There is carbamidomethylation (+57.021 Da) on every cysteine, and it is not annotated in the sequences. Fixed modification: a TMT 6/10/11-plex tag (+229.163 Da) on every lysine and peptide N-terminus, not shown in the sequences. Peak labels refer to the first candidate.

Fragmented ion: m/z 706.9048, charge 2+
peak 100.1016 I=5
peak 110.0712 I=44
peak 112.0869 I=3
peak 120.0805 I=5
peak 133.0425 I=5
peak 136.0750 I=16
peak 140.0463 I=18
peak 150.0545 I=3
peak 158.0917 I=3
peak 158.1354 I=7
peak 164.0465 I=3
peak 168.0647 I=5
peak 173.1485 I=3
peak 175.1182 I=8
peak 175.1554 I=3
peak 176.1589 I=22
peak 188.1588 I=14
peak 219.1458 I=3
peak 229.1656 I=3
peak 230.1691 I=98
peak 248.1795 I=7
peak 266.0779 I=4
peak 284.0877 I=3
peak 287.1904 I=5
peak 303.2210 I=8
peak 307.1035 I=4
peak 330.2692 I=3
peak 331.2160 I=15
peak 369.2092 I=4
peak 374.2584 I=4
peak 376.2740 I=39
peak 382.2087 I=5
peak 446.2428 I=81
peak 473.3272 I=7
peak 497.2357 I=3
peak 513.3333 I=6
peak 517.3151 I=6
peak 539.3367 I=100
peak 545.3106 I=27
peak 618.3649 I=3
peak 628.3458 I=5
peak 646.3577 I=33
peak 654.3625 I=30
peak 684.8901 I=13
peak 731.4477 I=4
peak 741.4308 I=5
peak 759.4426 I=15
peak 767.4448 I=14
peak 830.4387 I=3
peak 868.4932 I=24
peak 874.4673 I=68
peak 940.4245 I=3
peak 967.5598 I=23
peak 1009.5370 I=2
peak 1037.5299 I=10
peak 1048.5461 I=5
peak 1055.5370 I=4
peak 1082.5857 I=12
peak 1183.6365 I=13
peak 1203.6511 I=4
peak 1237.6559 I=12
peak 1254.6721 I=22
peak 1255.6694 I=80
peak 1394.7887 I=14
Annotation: 539.34 [y2]; 230.17 [intact tag]; 446.24 [b2]; 874.47 [b6]; 376.27 [y1]; 646.36 [b4]; 654.36 [y3]; 545.31 [b3]; 868.49 [y5]; 967.56 [y6]; 136.08 [immonium Y]; 759.44 [b5]; 331.22 [b1]; 767.44 [y4]; 1082.59 [y7]; 1037.53 [b7]; 303.22 [a1]; 517.32 [a3]; 628.35 [b4-18]; 741.43 [b5-18]; 731.45 [a5]; 618.36 [a4]; 1009.54 [a7]
Best match: TDVTIDYK
Confidence: confident
Mods: only the fixed ones
Chemical formula: C58[13C]8H107N11[15N]2O20
Monoisotopic mass: 1411.7964 Da
Error: -1.0 ppm
Share of listed intensity explained: 62%
Backbone bonds with an ion: 7 of 7
Protein match: Small ribosomal subunit protein bS18m (NEMVEDRAFT_v1g198846, A7RLH4)
Protein's organism: Nematostella vectensis
Residues the ladder does not order: none

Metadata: Source organism: Nematostella vectensis. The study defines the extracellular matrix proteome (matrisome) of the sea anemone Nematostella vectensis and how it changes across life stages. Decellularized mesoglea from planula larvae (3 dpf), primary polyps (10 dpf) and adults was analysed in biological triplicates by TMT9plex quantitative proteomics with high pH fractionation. The sample: material: decellularized mesoglea (extracellular matrix). Protein cleavage by trypsin. The mass spectrometer used for acquisition was Q Exactive.